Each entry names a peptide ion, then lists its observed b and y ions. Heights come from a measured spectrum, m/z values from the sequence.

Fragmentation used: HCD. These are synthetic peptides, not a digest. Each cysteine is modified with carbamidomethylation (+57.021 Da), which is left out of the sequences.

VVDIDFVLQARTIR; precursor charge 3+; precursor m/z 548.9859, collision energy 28
175.119 10 y1
199.144 100 b2
314.171 60 b3
478.804 10 y8 2+
552.338 90 y9 2+
609.851 190 y10 2+
666.393 140 y11 2+
723.907 999 y12 2+
773.441 140 y13 2+

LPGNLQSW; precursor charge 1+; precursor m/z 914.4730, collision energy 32
205.097 130 y1
211.144 80 b2
292.129 140 y2
382.208 999 b4
420.188 90 y3
495.293 410 b5
623.351 390 b6
710.383 160 b7
801.389 689 y7

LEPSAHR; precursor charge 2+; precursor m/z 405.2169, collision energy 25
175.119 60 y1
243.134 230 b2
284.154 999 y5 2+
383.215 30 y3
470.247 90 y4
567.300 729 y5